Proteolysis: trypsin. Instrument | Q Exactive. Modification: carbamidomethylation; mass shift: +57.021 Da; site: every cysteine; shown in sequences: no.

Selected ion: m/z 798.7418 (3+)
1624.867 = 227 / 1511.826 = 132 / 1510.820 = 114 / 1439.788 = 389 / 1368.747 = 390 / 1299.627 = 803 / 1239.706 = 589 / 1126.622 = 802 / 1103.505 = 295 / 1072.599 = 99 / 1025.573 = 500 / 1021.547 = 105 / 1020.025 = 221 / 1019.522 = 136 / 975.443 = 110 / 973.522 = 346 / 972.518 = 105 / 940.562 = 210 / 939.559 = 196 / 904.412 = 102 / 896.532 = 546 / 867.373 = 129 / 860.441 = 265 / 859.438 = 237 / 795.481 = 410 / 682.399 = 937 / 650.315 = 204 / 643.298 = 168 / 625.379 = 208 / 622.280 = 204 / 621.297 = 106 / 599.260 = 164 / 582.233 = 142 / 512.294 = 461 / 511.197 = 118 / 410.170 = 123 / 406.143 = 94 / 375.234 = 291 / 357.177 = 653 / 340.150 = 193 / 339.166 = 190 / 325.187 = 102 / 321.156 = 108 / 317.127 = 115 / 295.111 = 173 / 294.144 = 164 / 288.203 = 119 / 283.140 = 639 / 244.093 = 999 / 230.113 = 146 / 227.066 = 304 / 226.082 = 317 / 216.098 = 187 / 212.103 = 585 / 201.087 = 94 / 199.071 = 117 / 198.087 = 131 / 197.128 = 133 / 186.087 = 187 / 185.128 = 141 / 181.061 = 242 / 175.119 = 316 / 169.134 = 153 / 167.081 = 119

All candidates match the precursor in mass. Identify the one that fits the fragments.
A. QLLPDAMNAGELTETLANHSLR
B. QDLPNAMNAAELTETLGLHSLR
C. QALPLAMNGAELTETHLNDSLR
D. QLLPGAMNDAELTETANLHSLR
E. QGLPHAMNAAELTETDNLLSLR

Answer: B
Matches (b and y ions) = 4 for A, 18 for B, 3 for C, 5 for D and 4 for E.

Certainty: very strong
Peak annotations:
175.119,y1+
186.087,internal-NA
201.087,internal-AE
212.103,internal-PN
216.098,a2+
226.082,b2-H2O+
227.066,b2-NH3+
244.093,b2+
283.140,internal-PNA
288.203,y2+
317.127,internal-NAM
325.187,internal-LPN
339.166,b3-H2O+
340.150,b3-NH3+
357.177,b3+
375.234,y3+
512.294,y4+
599.260,internal-PNAMNA
621.297,b6-H2O+
622.280,b6-NH3+
625.379,y5+
682.399,y6+
795.481,y7+
867.373,b8-NH3+
896.532,y8+
1019.522,y19++
1020.025,y19++ isotope
1025.573,y9+
1126.622,y10+
1239.706,y11+
1368.747,y12+
1439.788,y13+
1510.820,y14+
1511.826,y14+ isotope
1624.867,y15+